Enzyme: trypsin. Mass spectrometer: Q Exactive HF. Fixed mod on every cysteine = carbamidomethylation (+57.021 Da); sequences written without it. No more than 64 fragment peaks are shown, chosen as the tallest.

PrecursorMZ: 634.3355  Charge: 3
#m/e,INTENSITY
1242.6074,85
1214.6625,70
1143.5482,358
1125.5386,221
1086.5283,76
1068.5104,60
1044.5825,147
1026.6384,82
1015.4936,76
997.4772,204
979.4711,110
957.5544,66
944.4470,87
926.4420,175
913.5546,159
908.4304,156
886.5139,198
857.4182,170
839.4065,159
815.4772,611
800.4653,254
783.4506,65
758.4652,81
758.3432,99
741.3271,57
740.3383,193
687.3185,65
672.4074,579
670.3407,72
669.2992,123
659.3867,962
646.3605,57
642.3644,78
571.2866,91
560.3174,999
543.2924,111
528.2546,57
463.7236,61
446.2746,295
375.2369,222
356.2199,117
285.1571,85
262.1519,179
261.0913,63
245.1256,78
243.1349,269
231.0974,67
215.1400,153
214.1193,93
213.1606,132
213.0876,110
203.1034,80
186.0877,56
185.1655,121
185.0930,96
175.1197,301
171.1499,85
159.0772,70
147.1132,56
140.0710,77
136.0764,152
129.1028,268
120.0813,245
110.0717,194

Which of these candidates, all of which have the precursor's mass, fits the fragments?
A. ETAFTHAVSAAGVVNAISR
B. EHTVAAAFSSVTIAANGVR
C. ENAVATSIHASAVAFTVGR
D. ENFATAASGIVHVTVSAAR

Final answer: A, ETAFTHAVSAAGVVNAISR.

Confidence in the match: 99%
Interpreted peaks:
y5	560.3174
y6	659.3867
y8	815.4772
b12	1143.5482
y1	175.1197
y4	446.2746
F immonium	120.0813
y3	375.2369
b12-H2O	1125.5386
b10-H2O	997.4772
y9	886.5139
H immonium	110.0717
b7-H2O	740.3383
y2	262.1519
b9-H2O	926.4420
b8	857.4182
b8-H2O	839.4065
y11	1044.5825
b6-H2O	669.2992
y5-NH3	543.2924
b2-H2O	213.0876
b7	758.3432
internal VN	214.1193
b9	944.4470
b13	1242.6074
internal VNA	285.1571
a2	203.1034
y6-NH3	642.3644
y2-NH3	245.1256
b10	1015.4936
b11	1086.5283
internal SA	159.0772
b2	231.0974
y10	957.5544
b6	687.3185
b9-H2O(2+)	463.7236
b11-H2O	1068.5104
internal NA	186.0877